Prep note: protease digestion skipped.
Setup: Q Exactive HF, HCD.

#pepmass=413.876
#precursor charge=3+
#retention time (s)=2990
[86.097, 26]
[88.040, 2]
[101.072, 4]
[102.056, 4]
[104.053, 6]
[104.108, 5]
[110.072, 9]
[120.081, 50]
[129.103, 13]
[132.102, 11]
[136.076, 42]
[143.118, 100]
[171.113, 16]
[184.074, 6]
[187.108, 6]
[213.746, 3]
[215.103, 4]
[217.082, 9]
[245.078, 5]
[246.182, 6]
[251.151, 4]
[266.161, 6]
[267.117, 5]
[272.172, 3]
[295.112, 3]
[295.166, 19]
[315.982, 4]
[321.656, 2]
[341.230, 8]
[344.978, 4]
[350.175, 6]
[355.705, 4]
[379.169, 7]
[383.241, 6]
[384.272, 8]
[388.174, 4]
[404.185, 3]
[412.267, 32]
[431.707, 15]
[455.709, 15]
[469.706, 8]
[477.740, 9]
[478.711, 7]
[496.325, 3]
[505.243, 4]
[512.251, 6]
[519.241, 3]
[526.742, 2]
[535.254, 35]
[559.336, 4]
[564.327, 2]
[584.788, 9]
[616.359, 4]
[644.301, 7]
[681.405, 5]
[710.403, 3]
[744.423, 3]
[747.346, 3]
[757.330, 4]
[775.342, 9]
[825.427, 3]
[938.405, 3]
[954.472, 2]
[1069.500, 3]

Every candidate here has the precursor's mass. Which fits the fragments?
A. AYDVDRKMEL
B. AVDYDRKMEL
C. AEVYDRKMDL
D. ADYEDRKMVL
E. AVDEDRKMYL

E

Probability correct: 0.99
Peak identities: [(143.118, "a2+"), (136.076, "Y immonium"), (535.254, "y8++"), (86.097, "L/I immonium"), (295.166, "y2+"), (171.113, "b2+"), (132.102, "y1+"), (217.082, "internal DE-CO"), (584.788, "y9++"), (477.740, "y7++"), (104.053, "M immonium"), (187.108, "internal VD-CO"), (267.117, "internal MY-CO"), (245.078, "internal DE"), (215.103, "internal VD"), (355.705, "y5++"), (102.056, "E immonium"), (825.427, "y6+"), (710.403, "y5+"), (295.112, "internal MY"), (1069.500, "y8+"), (954.472, "y7+"), (88.040, "D immonium"), (526.742, "y8-NH3++")]
Likely also present: RLAAFGQLHKV, 3+, precursor 413.92. Ions: y2+ 246.182, b3+ 341.230, y3+ 383.241, b4+ 412.267, y4+ 496.325, b5+ 559.336, b6+ 616.359, y6+ 681.405